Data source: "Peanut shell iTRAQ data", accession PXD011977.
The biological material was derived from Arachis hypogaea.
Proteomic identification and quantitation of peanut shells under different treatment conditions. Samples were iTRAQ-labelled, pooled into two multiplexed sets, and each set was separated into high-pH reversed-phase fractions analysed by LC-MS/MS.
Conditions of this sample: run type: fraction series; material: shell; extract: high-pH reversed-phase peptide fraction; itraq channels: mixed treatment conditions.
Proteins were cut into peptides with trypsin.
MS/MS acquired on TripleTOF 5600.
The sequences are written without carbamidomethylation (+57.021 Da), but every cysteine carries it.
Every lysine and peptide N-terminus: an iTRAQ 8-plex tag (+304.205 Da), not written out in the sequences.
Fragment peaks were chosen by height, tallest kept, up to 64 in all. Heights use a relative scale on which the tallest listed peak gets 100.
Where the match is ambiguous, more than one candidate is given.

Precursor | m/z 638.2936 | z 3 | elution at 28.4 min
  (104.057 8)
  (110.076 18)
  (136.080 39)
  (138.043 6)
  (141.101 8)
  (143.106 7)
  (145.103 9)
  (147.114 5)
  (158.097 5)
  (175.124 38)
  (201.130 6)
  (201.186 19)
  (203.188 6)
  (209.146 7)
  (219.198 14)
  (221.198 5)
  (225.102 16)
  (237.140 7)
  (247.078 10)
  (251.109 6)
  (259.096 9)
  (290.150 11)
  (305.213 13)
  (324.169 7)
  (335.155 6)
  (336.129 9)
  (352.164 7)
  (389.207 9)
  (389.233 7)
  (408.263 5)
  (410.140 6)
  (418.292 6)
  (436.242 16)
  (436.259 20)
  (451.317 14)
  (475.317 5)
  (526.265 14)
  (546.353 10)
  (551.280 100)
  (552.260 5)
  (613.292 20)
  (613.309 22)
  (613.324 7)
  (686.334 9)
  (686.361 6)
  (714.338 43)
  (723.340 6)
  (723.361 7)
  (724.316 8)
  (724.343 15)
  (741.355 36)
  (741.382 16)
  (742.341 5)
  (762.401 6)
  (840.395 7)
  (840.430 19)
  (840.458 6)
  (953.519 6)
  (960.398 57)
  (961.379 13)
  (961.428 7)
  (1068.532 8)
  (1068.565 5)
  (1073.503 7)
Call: MDYMDLVQSHVDR
Probability: 0.99
Modified residues: only the fixed ones | Formula: C74[13C]7H129N22[15N]O26S2 | Calculated mass: 1911.9126 Da | Bonds covered: 11 of 12 | Precursor neutral mass: 1911.859 Da | Order not fixed by the main ion series: D12-R13
Peak annotations:
b(2) 551.280
b(5) 960.398
b(3) 714.338
y(6) 741.355
y(5) 613.309
b(1) 436.259
y(7) 840.430
y(6)-NH3 724.343
y(4) 526.265
intact tag 305.213
y(2) 290.150
y(3) 389.207
y(9) 1068.532
b(6) 1073.503
internal SHV 324.169
y(6)-H2O 723.361
internal HVD 352.164
y(8) 953.519
a(3) 686.361
internal DYM 410.140
a(1) 408.263